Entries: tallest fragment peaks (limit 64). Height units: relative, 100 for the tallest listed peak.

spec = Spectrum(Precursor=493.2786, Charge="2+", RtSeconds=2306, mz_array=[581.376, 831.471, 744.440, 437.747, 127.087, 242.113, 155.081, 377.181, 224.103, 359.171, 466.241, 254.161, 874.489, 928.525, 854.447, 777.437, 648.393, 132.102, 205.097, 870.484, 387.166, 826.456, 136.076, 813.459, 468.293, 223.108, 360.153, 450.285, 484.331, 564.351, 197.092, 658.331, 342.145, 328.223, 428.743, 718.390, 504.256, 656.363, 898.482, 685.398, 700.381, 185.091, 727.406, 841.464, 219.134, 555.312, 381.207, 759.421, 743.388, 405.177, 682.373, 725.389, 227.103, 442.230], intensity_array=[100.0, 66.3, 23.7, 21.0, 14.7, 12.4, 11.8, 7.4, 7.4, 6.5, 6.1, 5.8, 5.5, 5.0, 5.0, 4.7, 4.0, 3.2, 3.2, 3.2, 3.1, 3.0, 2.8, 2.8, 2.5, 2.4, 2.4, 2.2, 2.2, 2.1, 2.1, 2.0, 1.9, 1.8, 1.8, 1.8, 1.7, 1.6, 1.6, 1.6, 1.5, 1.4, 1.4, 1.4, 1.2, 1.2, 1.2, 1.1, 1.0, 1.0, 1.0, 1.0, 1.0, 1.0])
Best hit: GPSYPRPVI [very strong]
Mods: none; Formula: C46H72N12O12; Precursor error: +3.4 ppm; Backbone bonds with an ion: 6 of 8; Species: Homo sapiens
Annotation: y5 at 581.376, y7 at 831.471, y6 at 744.440, a2 at 127.087, b3 at 242.113, b2 at 155.081, a4 at 377.181, b3-H2O at 224.103, internal-PR at 254.161, y8 at 928.525, b8 at 854.447, y1 at 132.102, b4-H2O at 387.166, a8 at 826.456, immonium Y at 136.076, y7-H2O at 813.459, internal-PRPV at 450.285, y5-NH3 at 564.351, b6 at 658.331, y3 at 328.223, internal-SYPR at 504.256, internal-PS at 185.091, y6-NH3 at 727.406, b4 at 405.177

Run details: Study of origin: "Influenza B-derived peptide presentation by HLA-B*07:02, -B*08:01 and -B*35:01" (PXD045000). The analysed material came from Homo sapiens. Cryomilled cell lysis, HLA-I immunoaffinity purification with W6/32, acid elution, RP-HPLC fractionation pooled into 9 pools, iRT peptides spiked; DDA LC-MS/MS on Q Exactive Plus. Recorded for this sample: strain: C1R.B*07:02; material: B-lymphoblastoid cells; genotype: transfected with HLA-B*07:02; treatment: uninfected; extract: HLA class I peptides immunopurified with W6/32 antibody; fraction: pool 6. A protease was not used on the sample before the peptides were measured.